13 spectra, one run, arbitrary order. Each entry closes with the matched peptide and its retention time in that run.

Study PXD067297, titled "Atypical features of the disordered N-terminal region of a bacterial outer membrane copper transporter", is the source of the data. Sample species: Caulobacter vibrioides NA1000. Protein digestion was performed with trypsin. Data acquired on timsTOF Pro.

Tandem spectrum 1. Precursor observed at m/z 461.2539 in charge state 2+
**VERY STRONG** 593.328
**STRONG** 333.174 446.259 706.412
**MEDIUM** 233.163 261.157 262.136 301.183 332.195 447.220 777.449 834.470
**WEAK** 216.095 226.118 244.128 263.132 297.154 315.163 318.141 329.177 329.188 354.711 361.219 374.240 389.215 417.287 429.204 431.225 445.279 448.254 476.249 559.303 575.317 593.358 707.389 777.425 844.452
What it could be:
#1 SGAIFIADK | confident, 99%
Identified fragments: 216.095 b_3, 233.163 internal-IF-CO, 244.128 y_2-H2O, 261.157 internal-IF, 262.136 y_2, 315.163 y_3-H2O, 329.177 b_4, 332.195 internal-AIF, 333.174 y_3, 374.240 internal-IFI, 389.215 internal-GAIF, 445.279 internal-AIFI, 446.259 y_4, 447.220 internal-FIAD, 448.254 a_5, 476.249 b_5, 575.317 y_5-H2O, 593.328 y_5, 706.412 y_6, 777.449 y_7, 834.470 y_8
tR = 27.8 min

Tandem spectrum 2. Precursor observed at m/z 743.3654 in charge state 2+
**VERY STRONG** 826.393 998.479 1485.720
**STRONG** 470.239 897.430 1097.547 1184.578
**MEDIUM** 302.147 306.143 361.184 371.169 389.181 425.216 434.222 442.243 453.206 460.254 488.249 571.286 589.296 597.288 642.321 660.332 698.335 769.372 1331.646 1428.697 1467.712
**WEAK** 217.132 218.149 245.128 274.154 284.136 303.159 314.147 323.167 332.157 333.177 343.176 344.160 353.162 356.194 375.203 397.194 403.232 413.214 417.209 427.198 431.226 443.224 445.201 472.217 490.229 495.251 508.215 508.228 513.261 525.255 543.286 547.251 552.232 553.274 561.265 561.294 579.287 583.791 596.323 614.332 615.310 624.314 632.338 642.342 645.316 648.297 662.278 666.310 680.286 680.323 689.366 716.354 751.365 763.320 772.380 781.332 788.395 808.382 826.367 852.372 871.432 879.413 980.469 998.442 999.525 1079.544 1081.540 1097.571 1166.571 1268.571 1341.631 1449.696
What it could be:
#1 GPFSVTAGATYTDAK | confident, 99%
Identified fragments: 217.132 internal-PF-CO, 218.149 y_2, 245.128 internal-PF, 274.154 a_3, 284.136 b_3-H2O, 302.147 b_3, 314.147 internal-PFS-H2O, 332.157 internal-PFS, 333.177 y_3, 361.184 a_4, 371.169 b_4-H2O, 389.181 b_4, 431.226 internal-PFSV, 434.222 y_4, 460.254 a_5, 470.239 b_5-H2O, 488.249 b_5, 571.286 b_6-H2O, 583.791 y_12-H2O(2+), 589.296 b_6, 597.288 y_5, 632.338 a_7, 642.321 b_7-H2O, 660.332 b_7, 680.323 y_6-H2O, 698.335 y_6, 751.365 y_7-H2O, 769.372 y_7, 788.395 b_9, 808.382 y_8-H2O, 826.393 y_8, 871.432 b_10-H2O, 879.413 y_9-H2O, 897.430 y_9, 980.469 y_10-H2O, 998.479 y_10, 1079.544 y_11-H2O, 1097.547 y_11, 1166.571 y_12-H2O, 1184.578 y_12, 1268.571 b_13, 1331.646 y_13, 1428.697 y_14, 1485.720 prec
tR = 29.2 min

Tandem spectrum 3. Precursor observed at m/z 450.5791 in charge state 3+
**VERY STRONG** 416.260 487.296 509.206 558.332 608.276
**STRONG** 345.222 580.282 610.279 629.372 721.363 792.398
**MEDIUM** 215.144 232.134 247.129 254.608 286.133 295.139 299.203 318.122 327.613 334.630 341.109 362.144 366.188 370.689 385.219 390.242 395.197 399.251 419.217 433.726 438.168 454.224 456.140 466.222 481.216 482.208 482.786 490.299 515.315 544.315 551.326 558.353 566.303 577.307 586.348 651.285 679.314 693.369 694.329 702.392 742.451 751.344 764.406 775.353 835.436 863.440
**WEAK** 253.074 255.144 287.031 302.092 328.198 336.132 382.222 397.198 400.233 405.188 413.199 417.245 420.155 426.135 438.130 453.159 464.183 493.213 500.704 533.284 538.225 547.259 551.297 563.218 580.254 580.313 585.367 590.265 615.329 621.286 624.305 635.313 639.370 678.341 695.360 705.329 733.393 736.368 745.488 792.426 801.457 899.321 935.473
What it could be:
#1 GGAHDAVLAAAALGR | confident, 99%
Identified fragments: 328.198 y_3-NH3, 345.222 y_3, 416.260 y_4, 420.155 b_5-H2O, 438.168 b_5, 481.216 a_6, 487.296 y_5, 509.206 b_6, 558.332 y_6, 580.282 a_7, 590.265 b_7-H2O, 608.276 b_7, 629.372 y_7, 693.369 a_8, 721.363 b_8, 742.451 y_8, 764.406 a_9, 792.398 b_9, 835.436 a_10, 863.440 b_10
tR = 29.0 min

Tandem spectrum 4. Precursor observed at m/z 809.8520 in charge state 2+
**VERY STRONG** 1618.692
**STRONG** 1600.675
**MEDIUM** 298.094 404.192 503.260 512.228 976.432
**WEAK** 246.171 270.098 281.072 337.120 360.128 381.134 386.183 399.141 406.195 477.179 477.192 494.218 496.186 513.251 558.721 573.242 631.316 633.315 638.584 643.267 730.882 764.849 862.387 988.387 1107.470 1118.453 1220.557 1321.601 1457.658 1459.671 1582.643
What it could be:
#1 C(+57.02)HTIMNC(+57.02)AQVC(+57.02)PK | confident, 99%
Identified fragments: 270.098 a_2, 298.094 b_2, 381.134 b_3-H2O, 386.183 y_3-H2O, 399.141 b_3, 404.192 y_3, 494.218 b_4-H2O, 503.260 y_4, 512.228 b_4, 558.721 b_9(2+), 631.316 y_5, 643.267 b_5, 862.387 y_7, 976.432 y_8, 988.387 b_8, 1107.470 y_9, 1220.557 y_10, 1321.601 y_11, 1618.692 prec
tR = 21.4 min

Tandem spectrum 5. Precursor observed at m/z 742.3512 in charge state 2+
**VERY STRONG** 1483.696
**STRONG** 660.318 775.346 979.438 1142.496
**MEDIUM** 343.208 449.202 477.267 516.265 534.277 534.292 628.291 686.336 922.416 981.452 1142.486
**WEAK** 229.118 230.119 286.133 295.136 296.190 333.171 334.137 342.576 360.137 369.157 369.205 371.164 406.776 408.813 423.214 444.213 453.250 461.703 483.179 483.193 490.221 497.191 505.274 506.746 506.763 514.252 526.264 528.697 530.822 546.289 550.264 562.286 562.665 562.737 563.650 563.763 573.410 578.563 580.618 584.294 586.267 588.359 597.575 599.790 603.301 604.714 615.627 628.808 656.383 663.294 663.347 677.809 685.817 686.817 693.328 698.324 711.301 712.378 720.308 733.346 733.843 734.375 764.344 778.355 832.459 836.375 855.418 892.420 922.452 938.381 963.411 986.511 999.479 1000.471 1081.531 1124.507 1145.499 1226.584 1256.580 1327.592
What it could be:
#1 IDIYGFDGSFHGR | confident, 99%
Identified fragments: 229.118 b_2, 369.205 y_3, 449.202 internal-DIYG, 461.703 y_8(2+), 490.221 y_9(2+), 516.265 y_4, 534.292 a_5, 562.286 b_5, 586.267 y_5-NH3, 603.301 y_5, 628.291 y_11(2+), 660.318 y_6, 685.817 y_12(2+), 733.346 prec-H2O(2+), 733.843 prec-NH3(2+), 775.346 y_7, 922.416 y_8, 979.438 y_9, 1124.507 y_10-H2O, 1142.496 y_10, 1483.696 prec
tR = 37.9 min

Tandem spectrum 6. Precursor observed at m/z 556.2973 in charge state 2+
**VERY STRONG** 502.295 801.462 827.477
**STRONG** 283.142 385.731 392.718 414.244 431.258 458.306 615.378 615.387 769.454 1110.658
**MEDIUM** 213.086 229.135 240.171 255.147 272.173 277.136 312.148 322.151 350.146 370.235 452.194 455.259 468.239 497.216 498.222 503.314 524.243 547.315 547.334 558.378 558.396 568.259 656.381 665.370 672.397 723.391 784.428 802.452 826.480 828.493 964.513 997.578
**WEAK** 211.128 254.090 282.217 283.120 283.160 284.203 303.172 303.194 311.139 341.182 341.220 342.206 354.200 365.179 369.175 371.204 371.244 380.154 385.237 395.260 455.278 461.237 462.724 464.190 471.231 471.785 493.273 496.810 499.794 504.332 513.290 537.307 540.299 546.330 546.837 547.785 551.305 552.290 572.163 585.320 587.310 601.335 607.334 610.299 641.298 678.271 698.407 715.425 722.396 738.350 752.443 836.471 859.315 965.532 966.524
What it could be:
#1 FYWIAGGVAK | confident, 99%
Identified fragments: 283.142 a_2, 311.139 b_2, 371.204 internal-WIA, 392.718 y_8-NH3(2+), 431.258 y_5, 497.216 b_3, 502.295 y_6, 547.785 prec-NH3(2+), 610.299 b_4, 615.387 y_7, 738.350 b_6, 784.428 y_8-NH3, 801.462 y_8, 964.513 y_9
tR = 40.4 min

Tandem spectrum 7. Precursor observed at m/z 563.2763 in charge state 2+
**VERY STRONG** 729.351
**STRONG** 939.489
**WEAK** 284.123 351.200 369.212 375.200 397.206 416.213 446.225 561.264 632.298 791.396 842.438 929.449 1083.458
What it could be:
#1 GEPLPADAAER | confident, 99%
Identified fragments: 284.123 b_3, 369.212 a_4, 375.200 y_3, 397.206 b_4, 561.264 y_5, 632.298 y_6, 729.351 y_7, 842.438 y_8, 939.489 y_9
tR = 20.5 min

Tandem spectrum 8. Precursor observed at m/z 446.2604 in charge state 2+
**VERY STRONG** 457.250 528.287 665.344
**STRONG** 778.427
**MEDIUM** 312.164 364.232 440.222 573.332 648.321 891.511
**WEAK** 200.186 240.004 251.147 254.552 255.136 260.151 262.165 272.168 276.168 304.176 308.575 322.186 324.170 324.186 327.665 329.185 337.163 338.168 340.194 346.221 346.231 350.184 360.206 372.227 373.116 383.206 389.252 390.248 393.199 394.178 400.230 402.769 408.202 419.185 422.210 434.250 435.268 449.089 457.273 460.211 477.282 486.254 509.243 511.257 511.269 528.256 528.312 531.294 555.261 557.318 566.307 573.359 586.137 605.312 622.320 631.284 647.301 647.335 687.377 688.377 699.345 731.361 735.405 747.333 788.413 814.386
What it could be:
#1 ILHAGAGPR | confident, 99%
Identified fragments: 251.147 internal-LH, 272.168 y_2, 312.164 y_3-NH3, 322.186 internal-LHA, 346.221 b_3-H2O, 364.232 b_3, 383.206 y_4-NH3, 400.230 y_4, 435.268 b_4, 440.222 y_5-NH3, 457.250 y_5, 511.257 y_6-NH3, 528.287 y_6, 648.321 y_7-NH3, 665.344 y_7, 778.427 y_8, 891.511 prec
tR = 15.3 min

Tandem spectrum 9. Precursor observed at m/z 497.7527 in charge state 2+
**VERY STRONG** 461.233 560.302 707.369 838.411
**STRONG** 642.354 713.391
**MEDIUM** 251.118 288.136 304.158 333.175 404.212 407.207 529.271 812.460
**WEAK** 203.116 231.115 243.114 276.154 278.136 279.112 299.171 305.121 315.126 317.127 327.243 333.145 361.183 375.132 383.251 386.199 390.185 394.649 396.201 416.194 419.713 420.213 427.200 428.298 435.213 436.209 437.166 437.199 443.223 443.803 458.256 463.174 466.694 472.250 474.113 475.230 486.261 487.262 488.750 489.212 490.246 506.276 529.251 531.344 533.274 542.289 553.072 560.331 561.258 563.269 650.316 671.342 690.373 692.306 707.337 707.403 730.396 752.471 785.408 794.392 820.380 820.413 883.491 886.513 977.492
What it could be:
#1 GVMFVGAGEK | confident, 99%
Identified fragments: 231.115 internal-VM, 251.118 internal-MF-CO, 276.154 y_2, 279.112 internal-MF, 288.136 b_3, 315.126 internal-GAGE, 333.175 y_3, 386.199 y_4-H2O, 404.212 y_4, 419.713 y_8(2+), 443.223 y_5-H2O, 461.233 y_5, 488.750 prec-H2O(2+), 542.289 y_6-H2O, 560.302 y_6, 707.369 y_7, 838.411 y_8
tR = 27.8 min

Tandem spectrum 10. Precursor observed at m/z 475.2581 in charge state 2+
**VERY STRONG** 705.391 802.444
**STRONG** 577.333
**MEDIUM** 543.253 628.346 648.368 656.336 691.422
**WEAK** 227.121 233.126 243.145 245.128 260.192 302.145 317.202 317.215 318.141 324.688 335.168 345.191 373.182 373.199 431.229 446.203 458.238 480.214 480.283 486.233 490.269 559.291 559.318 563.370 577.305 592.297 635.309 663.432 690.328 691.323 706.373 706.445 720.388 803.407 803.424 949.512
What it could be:
#1 FPGAPYGLK | confident, 99%
Identified fragments: 227.121 b_2-H2O, 245.128 b_2, 260.192 y_2, 302.145 b_3, 317.215 y_3, 318.141 internal-PYG, 324.688 y_6(2+), 345.191 a_4, 373.182 b_4, 431.229 internal-PYGL, 480.283 y_4, 486.233 internal-PGAPY, 543.253 internal-PGAPYG, 577.333 y_5, 648.368 y_6, 690.328 b_7, 705.391 y_7, 802.444 y_8, 803.407 b_8, 949.512 prec
tR = 30.2 min

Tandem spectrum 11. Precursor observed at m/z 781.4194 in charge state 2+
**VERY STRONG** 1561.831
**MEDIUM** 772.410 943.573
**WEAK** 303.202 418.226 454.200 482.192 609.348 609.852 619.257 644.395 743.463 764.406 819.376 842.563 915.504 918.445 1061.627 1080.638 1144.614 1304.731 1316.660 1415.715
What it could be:
#1 GAESHHTVVLIDGVK | confident, 99%
Identified fragments: 303.202 y_3, 418.226 y_4, 454.200 a_5, 482.192 b_5, 609.348 y_11(2+), 609.852 y_11(2+) isotope, 619.257 b_6, 644.395 y_6, 743.463 y_7, 772.410 prec-H2O(2+), 819.376 b_8, 918.445 b_9, 943.573 y_9, 1080.638 y_10, 1144.614 b_11, 1304.731 y_12, 1316.660 b_13, 1415.715 b_14, 1561.831 prec
tR = 25.0 min

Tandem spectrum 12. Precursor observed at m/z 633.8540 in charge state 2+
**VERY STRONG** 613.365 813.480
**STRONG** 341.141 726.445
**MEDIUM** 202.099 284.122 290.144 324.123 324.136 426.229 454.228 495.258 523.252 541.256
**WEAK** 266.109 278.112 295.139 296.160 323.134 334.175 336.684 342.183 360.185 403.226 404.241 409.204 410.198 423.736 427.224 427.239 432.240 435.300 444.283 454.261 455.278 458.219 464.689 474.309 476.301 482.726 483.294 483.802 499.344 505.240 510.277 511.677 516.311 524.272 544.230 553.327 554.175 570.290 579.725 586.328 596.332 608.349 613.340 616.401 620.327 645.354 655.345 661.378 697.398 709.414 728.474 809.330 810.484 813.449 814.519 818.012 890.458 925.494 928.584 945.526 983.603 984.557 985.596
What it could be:
#1 (-17.03)-QATGLSLPLLRD | confident, 99%
Identified fragments: 266.109 b_3-H2O, 284.122 b_3, 290.144 y_2, 323.134 b_4-H2O, 324.123 b_4-NH3, 341.141 b_4, 403.226 y_3, 426.229 a_5, 454.228 b_5, 455.278 y_8-NH3(2+), 483.294 y_9-H2O(2+), 516.311 y_4, 523.252 b_6-H2O, 541.256 b_6, 596.332 y_5-NH3, 613.365 y_5, 709.414 y_6-NH3, 726.445 y_6, 813.480 y_7
tR = 55.1 min

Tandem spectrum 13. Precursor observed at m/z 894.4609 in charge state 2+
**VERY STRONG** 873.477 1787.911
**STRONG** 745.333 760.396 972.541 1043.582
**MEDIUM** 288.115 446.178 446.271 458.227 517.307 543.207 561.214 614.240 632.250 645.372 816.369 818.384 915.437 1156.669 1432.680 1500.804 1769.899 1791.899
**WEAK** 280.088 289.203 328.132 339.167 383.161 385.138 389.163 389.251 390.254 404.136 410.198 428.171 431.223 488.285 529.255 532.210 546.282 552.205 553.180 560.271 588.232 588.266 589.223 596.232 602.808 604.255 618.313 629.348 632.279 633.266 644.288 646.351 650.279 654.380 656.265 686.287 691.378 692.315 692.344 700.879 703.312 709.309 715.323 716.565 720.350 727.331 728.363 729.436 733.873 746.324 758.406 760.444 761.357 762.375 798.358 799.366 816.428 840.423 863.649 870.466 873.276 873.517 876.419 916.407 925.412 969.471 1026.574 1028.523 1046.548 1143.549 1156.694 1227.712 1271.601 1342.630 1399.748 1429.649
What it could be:
#1 TGETGDAIAVLDQAGTLR | confident, 99%
Identified fragments: 288.115 b_3, 389.163 b_4, 389.251 y_3, 428.171 b_5-H2O, 446.271 y_4, 517.307 y_5, 543.207 b_6-H2O, 561.214 b_6, 604.255 a_7, 614.240 b_7-H2O, 632.250 b_7, 645.372 y_6, 691.378 y_14-H2O(2+), 727.331 b_8-H2O, 745.333 b_8, 760.396 y_7, 798.358 b_9-H2O, 816.369 b_9, 873.477 y_8, 915.437 b_10, 972.541 y_9, 1026.574 y_10-NH3, 1028.523 b_11, 1043.582 y_10, 1143.549 b_12, 1156.669 y_11, 1227.712 y_12, 1271.601 b_13, 1342.630 b_14, 1399.748 y_14, 1500.804 y_15, 1787.911 prec
tR = 42.6 min